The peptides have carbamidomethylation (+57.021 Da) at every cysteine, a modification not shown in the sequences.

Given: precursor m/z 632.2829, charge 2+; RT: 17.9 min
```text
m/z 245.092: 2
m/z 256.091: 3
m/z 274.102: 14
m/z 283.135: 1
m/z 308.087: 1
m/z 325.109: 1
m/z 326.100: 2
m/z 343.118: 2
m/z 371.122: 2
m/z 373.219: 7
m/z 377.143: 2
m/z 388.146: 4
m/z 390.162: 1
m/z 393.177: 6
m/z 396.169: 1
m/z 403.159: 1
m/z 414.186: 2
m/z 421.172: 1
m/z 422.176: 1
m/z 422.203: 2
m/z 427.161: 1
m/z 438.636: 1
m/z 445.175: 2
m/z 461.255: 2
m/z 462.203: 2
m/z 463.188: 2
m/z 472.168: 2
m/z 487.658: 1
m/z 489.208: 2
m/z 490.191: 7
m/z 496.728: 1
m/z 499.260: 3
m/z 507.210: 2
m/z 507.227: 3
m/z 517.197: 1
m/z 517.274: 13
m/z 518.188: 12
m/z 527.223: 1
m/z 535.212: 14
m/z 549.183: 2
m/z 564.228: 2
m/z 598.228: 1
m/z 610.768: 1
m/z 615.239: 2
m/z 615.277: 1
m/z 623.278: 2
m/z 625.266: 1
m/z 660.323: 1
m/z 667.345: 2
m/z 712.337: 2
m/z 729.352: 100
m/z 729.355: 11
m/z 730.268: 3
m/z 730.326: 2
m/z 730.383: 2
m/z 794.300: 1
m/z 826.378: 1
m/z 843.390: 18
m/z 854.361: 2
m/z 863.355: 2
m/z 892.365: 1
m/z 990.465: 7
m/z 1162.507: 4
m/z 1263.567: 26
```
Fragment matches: y(3) at 373.22 | y(5) at 517.27 | y(7) at 729.35 | y(8) at 843.39 | y(8)^2 at 422.20 | y(9) at 990.47 | y(11) at 1162.51 | b(3) at 274.10 | b(4) at 421.17 | b(5) at 535.21 | y(5)-H2O at 499.26 | y(6)-NH3 at 615.28 | y(7)-NH3 at 712.34 | y(8)-NH3 at 826.38 | b(3)-H2O at 256.09 | b(4)-H2O at 403.16 | b(5)-H2O at 517.20 | b(5)-NH3 at 518.19 | b(6)-NH3 at 615.24 | b(7)-NH3 at 730.27 | a(4) at 393.18 | precursor-H2O^2 at 623.28 | precursor at 1263.57 | int. DFN at 377.14
Matches:
1) TGDFNPDGSPTR [very strong]
Mods: none
Monoisotopic mass: 1262.5527 Da
Precursor mass error: -1.2 ppm
Share of listed intensity explained: 75%
Cleavages seen: 6 of 11
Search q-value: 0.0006
Peptide ends: one end was not made by the enzyme

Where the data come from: Sample origin: Flavobacterium johnsoniae. Digestion: trypsin. Mass spectrometer: timsTOF Pro.